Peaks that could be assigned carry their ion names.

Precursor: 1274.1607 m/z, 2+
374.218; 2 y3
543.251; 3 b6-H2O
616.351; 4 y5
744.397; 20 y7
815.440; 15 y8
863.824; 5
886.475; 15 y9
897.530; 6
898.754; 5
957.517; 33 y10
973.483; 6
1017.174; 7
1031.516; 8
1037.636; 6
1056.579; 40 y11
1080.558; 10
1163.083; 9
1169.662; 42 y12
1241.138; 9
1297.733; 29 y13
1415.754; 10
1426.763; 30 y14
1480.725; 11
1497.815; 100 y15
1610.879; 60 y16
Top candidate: TATAESFTQIAEQLVAAAGALEAQR (confidence 99%)
Theoretical neutral mass: 2546.2976 Da
Bonds covered: 12 of 24
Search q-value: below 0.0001
Species: Toxoplasma gondii

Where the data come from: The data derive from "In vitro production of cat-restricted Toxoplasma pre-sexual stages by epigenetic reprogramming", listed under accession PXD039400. The study covers Homo sapiens and Toxoplasma gondii RH. Experimental condition: strain: RH AP2XII-1 mAID / AP2XI-2 mAID; material: infected human foreskin fibroblast cells; genotype: AP2XII-1 and AP2XI-2 conditional double knockdown (auxin-inducible degron); treatment: indole-3-acetic acid (AP2 depletion); time: 48 h; medium: DMEM with 10% fetal bovine serum. The protein sample was treated with trypsin for digestion. Measured on Q Exactive HF.